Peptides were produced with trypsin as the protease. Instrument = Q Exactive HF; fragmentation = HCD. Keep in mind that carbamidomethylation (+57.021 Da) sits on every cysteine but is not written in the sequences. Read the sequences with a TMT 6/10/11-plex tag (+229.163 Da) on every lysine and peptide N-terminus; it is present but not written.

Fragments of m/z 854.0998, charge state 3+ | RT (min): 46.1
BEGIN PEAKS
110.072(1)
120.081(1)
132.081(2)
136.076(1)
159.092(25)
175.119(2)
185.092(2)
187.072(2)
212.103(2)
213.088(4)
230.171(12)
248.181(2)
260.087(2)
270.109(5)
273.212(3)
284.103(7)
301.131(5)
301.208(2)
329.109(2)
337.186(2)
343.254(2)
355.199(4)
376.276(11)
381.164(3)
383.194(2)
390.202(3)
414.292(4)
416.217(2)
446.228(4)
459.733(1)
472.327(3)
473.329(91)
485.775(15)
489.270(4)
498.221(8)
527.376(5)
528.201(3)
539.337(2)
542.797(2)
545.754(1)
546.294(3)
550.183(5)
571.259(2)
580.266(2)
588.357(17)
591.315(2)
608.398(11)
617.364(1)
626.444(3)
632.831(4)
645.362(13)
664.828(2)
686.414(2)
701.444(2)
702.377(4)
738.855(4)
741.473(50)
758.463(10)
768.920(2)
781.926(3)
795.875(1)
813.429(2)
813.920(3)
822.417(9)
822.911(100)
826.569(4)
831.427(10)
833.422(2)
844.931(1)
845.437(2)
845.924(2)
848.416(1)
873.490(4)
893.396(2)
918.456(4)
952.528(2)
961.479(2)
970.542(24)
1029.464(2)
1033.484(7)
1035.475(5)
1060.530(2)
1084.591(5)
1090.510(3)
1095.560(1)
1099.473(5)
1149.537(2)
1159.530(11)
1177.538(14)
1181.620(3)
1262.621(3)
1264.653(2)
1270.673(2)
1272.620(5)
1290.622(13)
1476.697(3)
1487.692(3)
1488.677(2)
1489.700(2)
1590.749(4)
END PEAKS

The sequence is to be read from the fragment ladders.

Precursor (3+) at m/z 854.0998: neutral mass 2559.278 Da.

The y series goes from the C-terminus, and its starting value is water plus a proton (19.018):
y1 376.276: +357.258 = K(+229.16)
y2 473.329: +97.053 = P
y3 588.357: +115.028 = D
y4 701.444: +113.087 = L/I
y5 758.463: +57.019 = G
y6 873.490: +115.027 = D
y7 970.542: +97.052 = P
y8 1084.591: +114.049 = N
y9 1270.673: +186.082 = W
Gap between the last y ion and the whole peptide (MH+): 1289.61 = residues left unassigned

b series | from N-terminus | start H+ (1.007):
b1 390.202: +389.195 = C(+57.02) with the terminal +229.16
b2 489.270: +99.068 = V
b3 546.294: +57.024 = G
b4 645.362: +99.068 = V
b5 702.377: +57.015 = G
b6 831.427: +129.050 = E
b7 918.456: +87.029 = S
b8 1033.484: +115.028 = D
b9 1090.510: +57.026 = G
b10 1177.538: +87.028 = S
b11 1290.622: +113.084 = L/I
b12 1476.697: +186.075 = W
b13 1590.749: +114.052 = N

The matched peptide reads CVGVGESDGSIWNPDGIDPK and has a calculated mass of 2559.268 Da. Caveat: nothing in these steps tells L from I.

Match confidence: 0.99
Annotated peaks: 376.28: y1 +K, 473.33: y2 +P, 588.36: y3 +D, 701.44: y4 +I, 758.46: y5 +G, 873.49: y6 +D, 970.54: y7 +P, 485.78: y7^2, 1084.59: y8 +N, 542.80: y8^2, 1270.67: y9 +W, 390.20: b1 +C, 489.27: b2 +V, 546.29: b3 +G, 645.36: b4 +V, 702.38: b5 +G, 831.43: b6 +E, 918.46: b7 +S, 1033.48: b8 +D, 1090.51: b9 +G, 1177.54: b10 +S, 1290.62: b11 +I, 1476.70: b12 +W, 1590.75: b13 +N, 952.53: y7-H2O, 1159.53: b10-H2O, 1272.62: b11-H2O, 617.36: a4, 1149.54: a10, 1262.62: a11, 848.42: p-NH3^3, 185.09: int. PD-CO, 187.07: int. GE, 212.10: int. NP, 213.09: int. PD, 260.09: int. SDG, 270.11: int. PDG, 301.13: int. WN, 383.19: int. PDGI, 498.22: int. PDGID, 159.09: imm. W, 230.17: intact tag